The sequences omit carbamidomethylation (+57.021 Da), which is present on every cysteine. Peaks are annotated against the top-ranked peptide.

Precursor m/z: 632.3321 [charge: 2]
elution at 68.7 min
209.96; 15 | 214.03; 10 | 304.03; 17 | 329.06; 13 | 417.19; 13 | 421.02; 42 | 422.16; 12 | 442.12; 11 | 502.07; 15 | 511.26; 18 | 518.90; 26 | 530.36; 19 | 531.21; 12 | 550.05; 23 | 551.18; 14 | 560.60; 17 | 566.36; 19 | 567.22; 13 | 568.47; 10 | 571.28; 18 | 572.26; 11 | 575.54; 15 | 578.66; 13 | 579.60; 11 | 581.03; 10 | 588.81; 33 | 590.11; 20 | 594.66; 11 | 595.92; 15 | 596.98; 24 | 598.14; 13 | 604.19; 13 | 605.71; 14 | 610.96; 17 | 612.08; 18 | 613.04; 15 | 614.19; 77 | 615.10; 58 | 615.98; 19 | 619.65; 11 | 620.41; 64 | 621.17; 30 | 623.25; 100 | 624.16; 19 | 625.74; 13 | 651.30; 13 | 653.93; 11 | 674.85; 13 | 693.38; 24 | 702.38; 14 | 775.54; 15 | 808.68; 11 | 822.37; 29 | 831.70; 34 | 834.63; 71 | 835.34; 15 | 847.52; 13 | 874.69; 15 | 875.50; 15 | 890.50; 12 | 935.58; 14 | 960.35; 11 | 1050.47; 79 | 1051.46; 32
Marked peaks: 623.25 [precursor-H2O++], 1050.47 [y8+], 1051.46 [y8+ isotope], 822.37 [y6+], 693.38 [y5+], 530.36 [y4+], 571.28 [b5+], 304.03 [y2+], 575.54 [y9++], 935.58 [y7+], 417.19 [y3+], 847.52 [b7+], 329.06 [b3+], 442.12 [b4+], 214.03 [b2+]
Assignment: NVDLEYLLER (near certain)
Chemical formula: C56H90N14O19 | Bond coverage: 8 of 9 | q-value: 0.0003 | Neutral mass: 1262.650 Da | Stretches of unproven order: E9-R10

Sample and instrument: The digestion used trypsin. Fragmentation by CID. The fragment scans are low resolution (about ±0.5 m/z).